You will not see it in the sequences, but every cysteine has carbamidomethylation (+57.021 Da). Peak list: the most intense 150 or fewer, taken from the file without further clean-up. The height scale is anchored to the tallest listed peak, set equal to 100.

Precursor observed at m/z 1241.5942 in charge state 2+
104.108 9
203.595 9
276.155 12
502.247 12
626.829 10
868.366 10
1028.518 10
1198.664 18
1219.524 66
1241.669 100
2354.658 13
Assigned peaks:
276.155 → y2+ +EK
502.247 → y4+ +PE
1219.524 → y10+
Hits:
* LSLGTGSSYGLQVPWMDSTPEEK (confidence 60%)
Neutral mass: 2481.174 Da

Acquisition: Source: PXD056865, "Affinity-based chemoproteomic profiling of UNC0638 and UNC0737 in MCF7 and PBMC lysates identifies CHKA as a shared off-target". The sample was obtained from Homo sapiens. The digesting enzyme was trypsin. Acquisition instrument: Q Exactive. Multiply charged fragments may be listed at their singly charged m/z, since the data were charge-deconvoluted.